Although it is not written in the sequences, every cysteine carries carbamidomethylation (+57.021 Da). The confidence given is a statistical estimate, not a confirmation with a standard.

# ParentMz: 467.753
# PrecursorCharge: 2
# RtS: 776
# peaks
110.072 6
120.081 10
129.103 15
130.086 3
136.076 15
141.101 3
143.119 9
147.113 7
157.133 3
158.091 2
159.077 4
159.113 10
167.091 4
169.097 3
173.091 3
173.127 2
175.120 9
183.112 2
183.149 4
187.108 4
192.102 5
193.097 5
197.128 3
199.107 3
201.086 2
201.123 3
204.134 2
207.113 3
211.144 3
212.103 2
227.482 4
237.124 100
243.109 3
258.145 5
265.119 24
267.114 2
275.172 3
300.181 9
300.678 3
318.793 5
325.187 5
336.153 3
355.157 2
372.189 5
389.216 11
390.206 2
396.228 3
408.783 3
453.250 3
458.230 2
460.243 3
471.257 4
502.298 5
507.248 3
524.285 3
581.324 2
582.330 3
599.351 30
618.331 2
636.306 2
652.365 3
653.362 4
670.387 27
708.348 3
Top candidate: TYAPLNQK 99%
Mods: none; Molecular formula: C42H67N11O13; Share of listed intensity explained: 66%; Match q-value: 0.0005; Residues whose order the peaks leave open: T1-Y2
Identified fragments: y1-H2O at 129.103; y1-NH3 at 130.086; Y immonium at 136.076; internal AP-CO at 141.101; y1 at 147.113; internal AP at 169.097; internal PL-CO at 183.149; internal PL at 211.144; a2 at 237.124; internal NQ at 243.109; y2-NH3 at 258.145; b2 at 265.119; y2 at 275.172; y5(2+) at 300.181; internal PLN at 325.187; b3 at 336.153; y3-NH3 at 372.189; y3 at 389.216; y4 at 502.298; y5-NH3 at 582.330; y5 at 599.351; y6-NH3 at 653.362; y6 at 670.387

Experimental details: Proteins were proteolysed with trypsin. The fragmentation method was HCD, and the measurements were made on Q Exactive HF.